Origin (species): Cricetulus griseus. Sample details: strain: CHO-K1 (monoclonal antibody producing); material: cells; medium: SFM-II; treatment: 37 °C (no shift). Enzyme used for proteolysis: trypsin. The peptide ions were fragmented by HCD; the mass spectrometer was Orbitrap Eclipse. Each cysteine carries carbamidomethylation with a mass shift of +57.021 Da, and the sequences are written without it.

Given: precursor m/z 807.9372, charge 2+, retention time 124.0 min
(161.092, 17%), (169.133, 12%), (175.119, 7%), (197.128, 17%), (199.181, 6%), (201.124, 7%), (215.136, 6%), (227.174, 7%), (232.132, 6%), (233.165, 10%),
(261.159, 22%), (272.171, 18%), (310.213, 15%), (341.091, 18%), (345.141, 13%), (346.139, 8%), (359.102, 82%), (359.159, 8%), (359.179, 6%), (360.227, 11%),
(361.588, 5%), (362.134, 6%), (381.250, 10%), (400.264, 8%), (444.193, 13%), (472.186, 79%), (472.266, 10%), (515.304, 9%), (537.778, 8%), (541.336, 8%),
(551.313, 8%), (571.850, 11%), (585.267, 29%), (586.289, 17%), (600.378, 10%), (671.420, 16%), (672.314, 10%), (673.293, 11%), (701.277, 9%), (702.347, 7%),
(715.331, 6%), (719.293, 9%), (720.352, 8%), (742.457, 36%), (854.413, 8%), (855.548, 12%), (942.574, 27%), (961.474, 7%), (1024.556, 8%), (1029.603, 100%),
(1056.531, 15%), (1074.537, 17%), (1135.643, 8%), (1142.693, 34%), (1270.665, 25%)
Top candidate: LFVSEGSPGSLPVLAAA
Est. probability: 99%
Other candidates: n/a
PTMs: none; Calculated mass: 1613.8665 Da; Protein: Methionine--tRNA ligase, cytoplasmic (Mars1, G3HW44); Termini: one end was not made by the enzyme; Order not shown by the fragments: L1-F2, S4-S7, P8-S10, P12-V13
Interpreted peaks:
ion	m/z
y(2)	161.092
y(3)	232.132
a(2)	233.165
b(2)	261.159
b(3)	360.227
y(6)	541.336
b(7)-H2O	702.347
b(7)	720.352
b(10)	961.474
b(11)-H2O	1056.531
b(11)	1074.537
b(13)	1270.665